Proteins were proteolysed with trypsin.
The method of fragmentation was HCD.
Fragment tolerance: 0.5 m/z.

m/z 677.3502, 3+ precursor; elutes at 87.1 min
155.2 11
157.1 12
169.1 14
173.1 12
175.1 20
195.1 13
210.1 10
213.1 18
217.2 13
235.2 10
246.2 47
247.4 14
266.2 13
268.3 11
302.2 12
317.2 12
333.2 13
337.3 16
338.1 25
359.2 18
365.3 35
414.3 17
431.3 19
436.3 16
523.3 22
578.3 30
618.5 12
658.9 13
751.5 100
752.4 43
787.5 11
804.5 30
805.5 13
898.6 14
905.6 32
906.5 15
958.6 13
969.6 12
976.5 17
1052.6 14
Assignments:
* 157.1 = b2
* 175.1 = y1
* 246.2 = y2
* 317.2 = y3
* 333.2 = b4-18
* 414.3 = y4-17
* 431.3 = y4
* 578.3 = y5
* 787.5 = y7-17
* 804.5 = y7
* 805.5 = y7 13C
* 905.6 = y8
* 906.5 = y8 13C
* 958.6 = y9-18
* 976.5 = y9
Peptide call: GVPPAVASLDFATEPFNAAR
Certainty: firm
Monoisotopic mass: 2029.0269 Da
Order not fixed by the main ion series: G1-V2, P3-F11, E14-P15